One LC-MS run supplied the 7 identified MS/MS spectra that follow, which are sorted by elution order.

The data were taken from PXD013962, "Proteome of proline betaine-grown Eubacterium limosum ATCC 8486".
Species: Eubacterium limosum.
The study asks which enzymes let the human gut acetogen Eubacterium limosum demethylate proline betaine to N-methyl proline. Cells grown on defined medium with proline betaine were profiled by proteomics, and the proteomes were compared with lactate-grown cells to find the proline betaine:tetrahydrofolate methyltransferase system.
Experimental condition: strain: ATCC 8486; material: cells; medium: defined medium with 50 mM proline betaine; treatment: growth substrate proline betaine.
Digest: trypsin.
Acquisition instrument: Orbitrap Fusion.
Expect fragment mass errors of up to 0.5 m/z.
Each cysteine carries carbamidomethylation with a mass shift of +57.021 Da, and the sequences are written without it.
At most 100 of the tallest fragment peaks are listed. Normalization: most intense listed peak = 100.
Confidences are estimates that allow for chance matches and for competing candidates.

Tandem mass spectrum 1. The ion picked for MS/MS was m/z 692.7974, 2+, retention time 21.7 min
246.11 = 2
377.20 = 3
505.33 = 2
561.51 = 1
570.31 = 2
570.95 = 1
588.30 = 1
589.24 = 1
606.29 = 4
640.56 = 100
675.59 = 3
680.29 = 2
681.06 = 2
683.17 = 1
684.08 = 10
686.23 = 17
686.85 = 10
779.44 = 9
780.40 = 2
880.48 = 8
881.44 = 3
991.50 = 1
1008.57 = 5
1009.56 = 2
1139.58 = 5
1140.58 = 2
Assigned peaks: {"779.44": "y6", "880.48": "y7", "1008.57": "y8", "1139.58": "y9", "570.31": "y9^2", "246.11": "b2", "377.20": "b3", "505.33": "b4", "606.29": "b5", "991.50": "y8-NH3", "588.30": "b5-H2O", "589.24": "b5-NH3", "686.23": "b6-NH3", "684.08": "parent-H2O^2", "780.40": "y6 13C", "881.44": "y7 13C", "1009.56": "y8 13C", "1140.58": "y9 13C"}
What it could be:
1. NMMQTPENEYK [0.90]
Modified residues: none
Precursor mass error: +0.3 ppm
Taxon: Eubacterium limosum

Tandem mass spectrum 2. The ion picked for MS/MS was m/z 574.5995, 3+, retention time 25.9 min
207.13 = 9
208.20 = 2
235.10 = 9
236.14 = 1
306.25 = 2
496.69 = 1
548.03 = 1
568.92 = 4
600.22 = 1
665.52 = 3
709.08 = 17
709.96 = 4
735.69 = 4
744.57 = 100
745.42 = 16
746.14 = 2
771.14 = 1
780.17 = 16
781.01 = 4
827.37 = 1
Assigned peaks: {"827.37": "y6", "665.52": "y10^2", "709.08": "y11^2", "744.57": "y12^2", "235.10": "b2", "306.25": "b3", "207.13": "a2", "780.17": "b7 or y13^2", "568.92": "parent-H2O^3"}
What it could be:
1. YAASMQQDFEEFKK [0.90]
Modified residues: none
Precursor mass error: -0.0 ppm
Taxon: Eubacterium limosum

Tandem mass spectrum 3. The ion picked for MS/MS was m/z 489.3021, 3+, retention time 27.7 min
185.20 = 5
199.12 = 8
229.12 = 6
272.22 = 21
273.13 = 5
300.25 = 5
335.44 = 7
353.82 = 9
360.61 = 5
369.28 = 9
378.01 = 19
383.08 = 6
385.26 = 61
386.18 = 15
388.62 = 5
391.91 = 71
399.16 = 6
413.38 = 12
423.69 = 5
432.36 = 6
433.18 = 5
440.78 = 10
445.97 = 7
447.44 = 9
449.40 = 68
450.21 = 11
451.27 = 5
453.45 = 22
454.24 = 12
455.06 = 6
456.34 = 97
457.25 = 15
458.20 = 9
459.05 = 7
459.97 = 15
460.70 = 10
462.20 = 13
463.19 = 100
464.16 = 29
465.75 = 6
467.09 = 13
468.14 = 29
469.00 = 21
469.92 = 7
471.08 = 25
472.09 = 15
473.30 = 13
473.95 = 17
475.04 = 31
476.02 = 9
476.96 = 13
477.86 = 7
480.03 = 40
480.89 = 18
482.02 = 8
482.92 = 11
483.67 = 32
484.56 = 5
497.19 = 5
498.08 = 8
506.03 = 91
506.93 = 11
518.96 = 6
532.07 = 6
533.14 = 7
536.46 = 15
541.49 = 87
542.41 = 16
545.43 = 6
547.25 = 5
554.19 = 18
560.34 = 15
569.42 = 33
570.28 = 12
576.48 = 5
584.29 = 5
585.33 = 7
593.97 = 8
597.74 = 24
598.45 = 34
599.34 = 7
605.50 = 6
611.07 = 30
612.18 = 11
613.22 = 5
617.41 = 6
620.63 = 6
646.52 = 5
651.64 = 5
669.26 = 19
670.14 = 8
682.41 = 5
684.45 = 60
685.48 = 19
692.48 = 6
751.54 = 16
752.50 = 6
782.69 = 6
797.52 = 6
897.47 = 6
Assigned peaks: {"272.22": "y2", "385.26": "y3", "456.34": "y4", "569.42": "y5", "684.45": "y6", "797.52": "y7", "605.50": "y11^2", "598.45": "b5", "391.91": "b7^2", "897.47": "b8", "506.03": "b9^2", "541.49": "b10^2", "646.52": "b12^2", "449.40": "b8^2 or b4-H2O", "483.67": "parent-H2O^3", "386.18": "y3 13C", "457.25": "y4 13C", "570.28": "y5 13C", "599.34": "b5 13C", "685.48": "y6 13C"}
What it could be:
1. KKPLMAIDLALPR [0.99]
Modified residues: none
Precursor mass error: -0.4 ppm
Taxon: Eubacterium limosum

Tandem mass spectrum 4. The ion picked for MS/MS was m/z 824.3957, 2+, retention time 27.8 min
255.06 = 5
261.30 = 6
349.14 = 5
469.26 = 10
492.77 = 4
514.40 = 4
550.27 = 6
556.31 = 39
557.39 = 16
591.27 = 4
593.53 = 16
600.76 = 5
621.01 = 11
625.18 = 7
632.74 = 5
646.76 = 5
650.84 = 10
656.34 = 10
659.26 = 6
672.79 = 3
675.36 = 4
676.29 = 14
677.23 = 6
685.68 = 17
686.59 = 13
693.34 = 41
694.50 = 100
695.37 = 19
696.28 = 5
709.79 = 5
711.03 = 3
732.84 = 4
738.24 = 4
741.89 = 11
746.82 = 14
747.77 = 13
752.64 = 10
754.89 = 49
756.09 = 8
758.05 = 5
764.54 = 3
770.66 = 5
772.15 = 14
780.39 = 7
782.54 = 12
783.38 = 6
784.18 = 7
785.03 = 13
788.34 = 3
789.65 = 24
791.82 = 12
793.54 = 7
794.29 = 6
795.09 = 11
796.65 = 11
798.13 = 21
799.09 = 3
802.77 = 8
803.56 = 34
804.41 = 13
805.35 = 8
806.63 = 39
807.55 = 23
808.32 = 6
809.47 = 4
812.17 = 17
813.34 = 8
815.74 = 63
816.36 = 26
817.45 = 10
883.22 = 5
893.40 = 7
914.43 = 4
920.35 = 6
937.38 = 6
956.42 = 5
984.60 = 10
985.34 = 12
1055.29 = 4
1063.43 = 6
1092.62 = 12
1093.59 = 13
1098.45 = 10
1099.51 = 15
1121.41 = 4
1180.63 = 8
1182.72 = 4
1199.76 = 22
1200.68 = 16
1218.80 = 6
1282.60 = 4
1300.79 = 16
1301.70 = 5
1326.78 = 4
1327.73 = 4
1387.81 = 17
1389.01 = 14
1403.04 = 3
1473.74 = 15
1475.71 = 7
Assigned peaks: {"469.26": "y3", "556.31": "y4", "693.34": "y5", "984.60": "y7", "1098.45": "y8", "1199.76": "y9", "1300.79": "y10", "650.84": "y10^2", "1387.81": "y11", "694.50": "y11^2", "261.30": "b2", "1092.62": "b9", "1326.78": "b11", "1473.74": "b12", "675.36": "y5-H2O", "1182.72": "y9-NH3", "1282.60": "y10-H2O", "815.74": "parent-H2O^2", "557.39": "y4 13C", "1200.68": "y9 13C", "1301.70": "y10 13C", "1327.73": "b11 13C"}
What it could be:
1. FLSTTNYQHSFFR [0.99]
Modified residues: none
Precursor mass error: -4.4 ppm
Taxon: Eubacterium limosum

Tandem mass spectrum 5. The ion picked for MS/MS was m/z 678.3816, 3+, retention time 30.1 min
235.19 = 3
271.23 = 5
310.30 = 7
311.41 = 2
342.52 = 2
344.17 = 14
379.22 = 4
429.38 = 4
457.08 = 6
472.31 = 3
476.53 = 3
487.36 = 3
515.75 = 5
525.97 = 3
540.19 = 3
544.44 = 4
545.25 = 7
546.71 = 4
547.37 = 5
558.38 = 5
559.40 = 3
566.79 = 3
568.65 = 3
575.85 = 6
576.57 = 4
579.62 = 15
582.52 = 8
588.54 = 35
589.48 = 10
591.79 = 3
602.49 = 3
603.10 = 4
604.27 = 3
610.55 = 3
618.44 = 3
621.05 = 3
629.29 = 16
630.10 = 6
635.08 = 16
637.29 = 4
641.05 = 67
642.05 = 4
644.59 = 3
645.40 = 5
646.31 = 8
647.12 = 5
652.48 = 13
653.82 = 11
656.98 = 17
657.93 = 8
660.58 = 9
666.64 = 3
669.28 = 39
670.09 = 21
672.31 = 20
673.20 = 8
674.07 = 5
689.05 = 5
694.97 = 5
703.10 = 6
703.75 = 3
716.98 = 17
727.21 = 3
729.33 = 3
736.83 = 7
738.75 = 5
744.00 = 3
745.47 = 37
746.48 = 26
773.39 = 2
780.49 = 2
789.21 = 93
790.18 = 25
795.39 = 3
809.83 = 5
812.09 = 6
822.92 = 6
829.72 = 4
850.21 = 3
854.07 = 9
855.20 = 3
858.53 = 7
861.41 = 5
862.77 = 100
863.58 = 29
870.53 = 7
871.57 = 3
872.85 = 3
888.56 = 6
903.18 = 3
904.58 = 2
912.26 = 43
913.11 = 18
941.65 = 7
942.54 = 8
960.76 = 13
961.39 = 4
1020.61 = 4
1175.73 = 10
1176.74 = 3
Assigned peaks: {"487.36": "y4", "558.38": "y5", "629.29": "y6", "870.53": "y8", "941.65": "y9", "1175.73": "y11", "588.54": "y11^2", "716.98": "y14^2", "789.21": "y16^2", "862.77": "y17^2", "912.26": "y18^2", "960.76": "y19^2", "641.05": "y19^3", "310.30": "b3", "544.44": "b5", "858.53": "b9", "582.52": "b12^2", "745.47": "b8 or y15^2", "630.10": "y6 13C", "871.57": "y8 13C", "1176.74": "y11 13C"}
What it could be:
1. LPVFSGSGLPHAQLAAQIAR [0.99]
Modified residues: none
Precursor mass error: +0.6 ppm

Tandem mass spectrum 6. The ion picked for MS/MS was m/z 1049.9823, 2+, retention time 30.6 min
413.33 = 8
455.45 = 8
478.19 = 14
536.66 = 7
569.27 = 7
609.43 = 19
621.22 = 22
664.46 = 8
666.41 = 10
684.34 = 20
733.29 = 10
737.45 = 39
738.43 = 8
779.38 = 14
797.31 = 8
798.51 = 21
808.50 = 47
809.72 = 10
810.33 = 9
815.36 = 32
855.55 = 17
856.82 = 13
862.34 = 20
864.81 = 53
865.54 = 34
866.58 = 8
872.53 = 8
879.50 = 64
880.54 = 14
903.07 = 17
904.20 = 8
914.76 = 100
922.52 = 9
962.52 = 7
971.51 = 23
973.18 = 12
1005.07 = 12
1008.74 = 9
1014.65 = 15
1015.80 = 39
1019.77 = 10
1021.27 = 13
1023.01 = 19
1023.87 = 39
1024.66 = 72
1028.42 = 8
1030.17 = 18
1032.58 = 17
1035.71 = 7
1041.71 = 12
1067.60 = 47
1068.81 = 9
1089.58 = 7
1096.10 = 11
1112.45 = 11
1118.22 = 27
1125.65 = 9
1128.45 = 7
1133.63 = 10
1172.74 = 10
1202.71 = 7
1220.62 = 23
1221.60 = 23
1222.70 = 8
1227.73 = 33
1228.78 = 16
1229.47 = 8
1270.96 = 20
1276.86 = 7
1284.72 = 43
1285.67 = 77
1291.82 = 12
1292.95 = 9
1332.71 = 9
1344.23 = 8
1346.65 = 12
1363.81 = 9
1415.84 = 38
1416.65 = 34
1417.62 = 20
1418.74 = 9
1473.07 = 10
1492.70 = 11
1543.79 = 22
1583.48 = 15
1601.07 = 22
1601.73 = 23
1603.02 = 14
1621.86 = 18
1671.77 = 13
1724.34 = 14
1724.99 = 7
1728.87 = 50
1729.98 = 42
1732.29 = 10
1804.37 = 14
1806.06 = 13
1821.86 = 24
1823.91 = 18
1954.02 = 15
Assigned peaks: {"609.43": "y5", "737.45": "y6", "808.50": "y7", "879.50": "y8", "1067.60": "y10", "1227.73": "y11", "1284.72": "y12", "1415.84": "y13", "1543.79": "y14", "1671.77": "y16", "1728.87": "y17", "864.81": "y17^2", "914.76": "y18^2", "684.34": "b8", "815.36": "b9", "872.53": "b10", "1032.58": "b11", "1089.58": "b12", "1220.62": "b13", "1621.86": "b17", "1821.86": "b19", "666.41": "b8-H2O", "798.51": "b9-NH3", "855.55": "b10-NH3", "1202.71": "b13-H2O", "1014.65": "y20^2 or b11-H2O", "738.43": "y6 13C", "880.54": "y8 13C", "1228.78": "y11 13C", "1416.65": "y13 13C", "1729.98": "y17 13C"}
What it could be:
1. ASIVGAGQMGCGMAAQMTVMK [0.99]
Modified residues: only the fixed ones
Precursor mass error: -0.1 ppm

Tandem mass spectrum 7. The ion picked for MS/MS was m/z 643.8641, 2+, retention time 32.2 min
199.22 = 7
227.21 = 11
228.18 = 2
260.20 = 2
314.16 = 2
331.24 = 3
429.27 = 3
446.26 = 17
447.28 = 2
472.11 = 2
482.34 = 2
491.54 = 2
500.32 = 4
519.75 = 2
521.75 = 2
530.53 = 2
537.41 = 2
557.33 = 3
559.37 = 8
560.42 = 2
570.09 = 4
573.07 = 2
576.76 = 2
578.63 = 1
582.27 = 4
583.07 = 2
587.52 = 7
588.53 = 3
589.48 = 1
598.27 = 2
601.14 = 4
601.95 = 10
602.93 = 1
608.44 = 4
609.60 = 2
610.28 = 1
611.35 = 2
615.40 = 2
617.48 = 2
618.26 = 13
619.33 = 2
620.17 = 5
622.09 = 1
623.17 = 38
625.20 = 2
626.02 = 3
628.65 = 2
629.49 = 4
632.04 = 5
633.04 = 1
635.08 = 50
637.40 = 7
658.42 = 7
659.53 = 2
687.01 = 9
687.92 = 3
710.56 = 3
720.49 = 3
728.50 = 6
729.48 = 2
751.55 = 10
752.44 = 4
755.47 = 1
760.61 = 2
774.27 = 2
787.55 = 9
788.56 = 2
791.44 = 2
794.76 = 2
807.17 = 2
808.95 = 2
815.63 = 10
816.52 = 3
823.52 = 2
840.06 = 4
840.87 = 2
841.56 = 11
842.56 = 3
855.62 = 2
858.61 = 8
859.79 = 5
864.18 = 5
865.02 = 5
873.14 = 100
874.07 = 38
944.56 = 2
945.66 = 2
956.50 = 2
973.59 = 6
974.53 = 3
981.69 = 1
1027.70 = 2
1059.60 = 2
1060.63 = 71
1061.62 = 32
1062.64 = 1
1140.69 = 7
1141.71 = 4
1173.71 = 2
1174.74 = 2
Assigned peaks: {"331.24": "y3", "446.26": "y4", "559.37": "y5", "658.42": "y6", "787.55": "y7", "858.61": "y8", "973.59": "y9", "1060.63": "y10", "1173.71": "y11", "587.52": "y11^2", "227.21": "b2", "500.32": "b5", "629.49": "b6", "728.50": "b7", "841.56": "b8", "1027.70": "b10", "1140.69": "b11", "710.56": "b7-H2O", "199.22": "a2", "635.08": "parent-H2O^2", "447.28": "y4 13C", "560.42": "y5 13C", "659.53": "y6 13C", "729.48": "b7 13C", "788.56": "y7 13C", "842.56": "b8 13C", "859.79": "y8 13C", "974.53": "y9 13C", "1061.62": "y10 13C", "1141.71": "b11 13C", "1174.74": "y11 13C"}
What it could be:
1. ILSDAEVLDALK [0.99]
Modified residues: none
Precursor mass error: +0.6 ppm